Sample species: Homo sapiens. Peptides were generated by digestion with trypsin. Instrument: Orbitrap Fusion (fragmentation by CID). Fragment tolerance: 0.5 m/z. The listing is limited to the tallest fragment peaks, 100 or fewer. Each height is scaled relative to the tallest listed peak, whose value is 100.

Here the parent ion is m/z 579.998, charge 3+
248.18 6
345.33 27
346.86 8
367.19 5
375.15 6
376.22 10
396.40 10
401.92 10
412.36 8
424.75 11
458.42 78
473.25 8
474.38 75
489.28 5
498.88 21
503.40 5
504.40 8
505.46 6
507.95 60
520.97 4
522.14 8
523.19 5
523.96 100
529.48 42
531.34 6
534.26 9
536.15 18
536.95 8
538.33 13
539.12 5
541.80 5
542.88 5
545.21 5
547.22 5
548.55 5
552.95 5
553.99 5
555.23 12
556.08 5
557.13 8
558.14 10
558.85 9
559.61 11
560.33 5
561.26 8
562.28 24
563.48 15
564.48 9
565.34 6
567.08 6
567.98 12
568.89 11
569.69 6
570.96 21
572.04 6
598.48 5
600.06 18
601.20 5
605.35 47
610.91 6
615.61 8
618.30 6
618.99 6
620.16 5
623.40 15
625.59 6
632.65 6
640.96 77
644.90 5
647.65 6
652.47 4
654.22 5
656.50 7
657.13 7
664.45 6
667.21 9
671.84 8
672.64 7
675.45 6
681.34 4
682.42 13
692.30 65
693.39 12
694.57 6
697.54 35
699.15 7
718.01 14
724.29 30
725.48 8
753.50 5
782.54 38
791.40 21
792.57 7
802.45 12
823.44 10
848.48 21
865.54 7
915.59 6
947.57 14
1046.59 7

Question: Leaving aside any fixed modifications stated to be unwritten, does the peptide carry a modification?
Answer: Reportable modification: yes; a TMT 6/10/11-plex tag on the N-terminus and acetylation on K12.

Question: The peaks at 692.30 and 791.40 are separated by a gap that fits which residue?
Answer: Here the gap is 99.10, a match for valine (V) with its residue mass of 99.07.

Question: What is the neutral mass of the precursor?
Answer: 1736.972 Da, obtained as 3 × (m/z − 1.00728).

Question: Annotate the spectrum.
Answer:
- 523.96: b8(2+)
- 458.42: y3
- 640.96: b10(2+)
- 474.38: b7(2+)
- 692.30: y5
- 605.35: b9(2+)
- 529.48: y4
- 782.54: b12(2+)
- 697.54: b11(2+)
- 345.33: y2
- 848.48: b6
- 791.40: y6
- 947.57: b7
- 693.39: y5 iso1
- 424.75: b6(2+)
- 396.40: y6(2+)
- 412.36: b2-18
- 1046.59: b8
- 792.57: y6 iso1
- 531.34: b3
- 675.45: y5-17

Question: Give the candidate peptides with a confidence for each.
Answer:
* (tmt)-TVTAMDVVYALK(ac)R [firm]

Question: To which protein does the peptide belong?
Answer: Histone H4 (H4C1, P62805), residues 81 to 93.

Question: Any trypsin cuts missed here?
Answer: There are none.